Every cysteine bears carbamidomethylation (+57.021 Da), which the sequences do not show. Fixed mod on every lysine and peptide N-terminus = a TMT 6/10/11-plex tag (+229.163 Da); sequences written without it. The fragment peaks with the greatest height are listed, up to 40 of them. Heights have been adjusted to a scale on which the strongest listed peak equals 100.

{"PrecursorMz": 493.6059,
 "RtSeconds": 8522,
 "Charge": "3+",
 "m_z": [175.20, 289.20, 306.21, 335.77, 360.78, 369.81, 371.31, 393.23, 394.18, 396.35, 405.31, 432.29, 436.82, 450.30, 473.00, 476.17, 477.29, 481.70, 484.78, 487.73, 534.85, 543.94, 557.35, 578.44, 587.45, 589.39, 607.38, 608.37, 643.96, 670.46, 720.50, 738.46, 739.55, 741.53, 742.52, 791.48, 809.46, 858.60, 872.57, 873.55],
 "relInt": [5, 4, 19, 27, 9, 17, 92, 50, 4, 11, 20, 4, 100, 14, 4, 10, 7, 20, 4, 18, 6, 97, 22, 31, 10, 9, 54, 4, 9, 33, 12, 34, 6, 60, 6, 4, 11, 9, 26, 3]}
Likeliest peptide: AAAGGLAMLTSMR, probability 99%
Modified residues: only the fixed ones
Formula: C59[13C]4H112N17[15N]O18S2
Theoretical neutral mass: 1477.7948 Da
Precursor error: +0.7 ppm
Matched intensity: 90%
Bonds covered: 7 of 12
Protein: Protein unc-45 homolog A (UNC45A, Q9H3U1)
Residues: 837-849
Measured neutral mass: 1477.796 Da
Order not shown by the fragments: A1-G5, L9-T10
Marked peaks: 175.20 (y1 +R), 306.21 (y2 +M), 393.23 (y3 +S), 607.38 (y5 +LT), 738.46 (y6 +M), 369.81 (y6²⁺), 809.46 (y7 +A), 405.31 (y7²⁺), 557.35 (b5), 670.46 (b6 +L), 335.77 (b6²⁺), 741.53 (b7 +A), 371.31 (b7²⁺), 872.57 (b8 +M), 436.82 (b8²⁺), 543.94 (b10²⁺ +LT), 587.45 (b11²⁺ +S), 289.20 (y2-NH3), 589.39 (y5-H2O), 360.78 (y6-H2O²⁺), 791.48 (y7-H2O), 396.35 (y7-H2O²⁺), 534.85 (b10-H2O²⁺), 578.44 (b11-H2O²⁺), 643.96 (b12-H2O²⁺), 487.73 (precursor-H2O³⁺), 394.18 (y3+i), 608.37 (y5+i), 739.55 (y6+i), 742.52 (b7+i), 873.55 (b8+i)

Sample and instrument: Source species: Homo sapiens. The sample: run type: fraction series; strain: Jurkat; material: cells; health: T-cell acute lymphoblastic leukemia cell line; time: 4 hours; tmt channels: vehicle (DMSO) x3, ALV1 1 µM, ALV2 1 µM; fraction: 14. The enzyme used for digestion was trypsin. How were the spectra acquired? On Orbitrap Fusion Lumos, using CID. Fragment m/z values are accurate only to about 0.5.